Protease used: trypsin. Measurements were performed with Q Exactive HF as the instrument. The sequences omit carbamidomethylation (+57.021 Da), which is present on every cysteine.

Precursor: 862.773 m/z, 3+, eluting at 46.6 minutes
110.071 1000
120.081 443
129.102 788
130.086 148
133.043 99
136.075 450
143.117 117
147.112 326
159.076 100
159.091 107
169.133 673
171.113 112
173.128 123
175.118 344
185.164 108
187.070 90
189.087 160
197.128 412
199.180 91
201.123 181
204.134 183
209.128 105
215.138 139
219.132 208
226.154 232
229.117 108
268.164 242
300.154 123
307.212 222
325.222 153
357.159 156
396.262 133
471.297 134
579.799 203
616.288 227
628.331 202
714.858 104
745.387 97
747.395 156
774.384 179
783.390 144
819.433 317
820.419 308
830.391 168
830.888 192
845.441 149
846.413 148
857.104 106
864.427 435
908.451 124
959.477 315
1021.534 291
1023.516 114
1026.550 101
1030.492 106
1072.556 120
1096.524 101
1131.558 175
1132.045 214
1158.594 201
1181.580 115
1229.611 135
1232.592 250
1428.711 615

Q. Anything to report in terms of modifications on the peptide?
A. No, none to report.

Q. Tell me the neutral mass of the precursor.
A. In daltons, 2585.297, from (m/z − 1.00728) × 3.

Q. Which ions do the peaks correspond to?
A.
H immonium 110.071
F immonium 120.081
C(cam) immonium 133.043
Y immonium 136.075
VA-CO internal 143.117
AS internal 159.076
PV-CO internal 169.133
VA internal 171.113
PV internal 197.128
y2-H2O 201.123
b2-NH3 209.128
y2 219.132
b2 226.154
PVA internal 268.164
b3-H2O 307.212
b3 325.222
PVC internal 357.159
b4 396.262
b10++ 579.799
b11++ 628.331
y13++ 714.858
b7 745.387
y7 747.395
y14-H2O++ 774.384
y14++ 783.390
precursor-NH3+++ 857.104
b8 908.451
y9 959.477
b9 1021.534
y10 1072.556
b10 1158.594
y22++ 1229.611
y11 1232.592
y13 1428.711

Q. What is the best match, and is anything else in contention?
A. KPVAFSDYIHPVCLPDRETAASL, probability 99%

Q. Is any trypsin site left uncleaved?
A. 1, namely after R17.

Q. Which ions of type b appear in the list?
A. b2, b3, b4, b7, b8, b9, b10 and b11.

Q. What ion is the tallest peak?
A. Ion H immonium is the peak at m/z 110.071: the immonium ion of histidine.

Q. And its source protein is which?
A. Prothrombin (F2, P00734), residues 470 to 492.